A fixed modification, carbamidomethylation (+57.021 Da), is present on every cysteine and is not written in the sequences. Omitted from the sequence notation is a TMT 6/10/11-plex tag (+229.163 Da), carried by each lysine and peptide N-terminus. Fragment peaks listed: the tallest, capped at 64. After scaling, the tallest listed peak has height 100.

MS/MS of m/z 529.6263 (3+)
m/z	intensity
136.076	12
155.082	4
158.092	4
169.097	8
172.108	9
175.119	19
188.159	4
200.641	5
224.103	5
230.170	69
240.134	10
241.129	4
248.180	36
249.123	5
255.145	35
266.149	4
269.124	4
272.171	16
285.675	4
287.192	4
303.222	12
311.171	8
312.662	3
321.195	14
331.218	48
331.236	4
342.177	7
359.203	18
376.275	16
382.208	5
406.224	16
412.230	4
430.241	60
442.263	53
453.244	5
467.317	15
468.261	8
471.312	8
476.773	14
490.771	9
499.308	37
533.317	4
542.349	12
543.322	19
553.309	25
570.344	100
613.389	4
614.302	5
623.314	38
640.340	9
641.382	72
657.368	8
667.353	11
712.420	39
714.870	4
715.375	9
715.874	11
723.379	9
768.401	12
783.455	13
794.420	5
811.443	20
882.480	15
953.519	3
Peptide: TPAAAAAM[Oxidation]NLASPR - 90%
Modifications: oxidation on M8
Cleavages seen: 12 of 13
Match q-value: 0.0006
Measured neutral mass: 1585.857 Da
Explained peaks: 570.344: b4+, 641.382: b5+, 230.170: tag ion, 430.241: y4+, 331.218: b1+, 712.420: b6+, 499.308: b3+, 255.145: y2-NH3+, 811.443: y8-CH4SO+, 175.119: y1+, 543.322: y5+, 359.203: y3+, 272.171: y2+, 882.480: y9-CH4SO+, 783.455: b7+, 542.349: a4+, 303.222: a1+, 240.134: internal PAA, 640.340: y6-NH3+, 169.097: internal PA, 471.312: a3+, 311.171: internal PAAA, 657.368: y6+, 342.177: y3-NH3+, 453.244: internal PAAAAA, 382.208: internal PAAAA, 412.230: y4-H2O+, 613.389: a5+, 158.092: y1-NH3+, 953.519: y10-CH4SO+

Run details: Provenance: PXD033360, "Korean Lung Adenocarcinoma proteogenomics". The sample was taken from Homo sapiens. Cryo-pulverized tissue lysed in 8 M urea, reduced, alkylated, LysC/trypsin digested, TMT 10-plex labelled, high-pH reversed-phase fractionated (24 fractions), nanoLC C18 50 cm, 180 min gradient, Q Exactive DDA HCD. Experimental condition: material: lung tissue; clinical group: never-smoker lung adenocarcinoma without EGFR or ALK alteration; extract: tryptic peptides, high-pH reversed-phase fraction, global proteome; fraction: 23. The proteins had been digested by trypsin. The mass spectrometer used was Q Exactive, with HCD as the fragmentation method.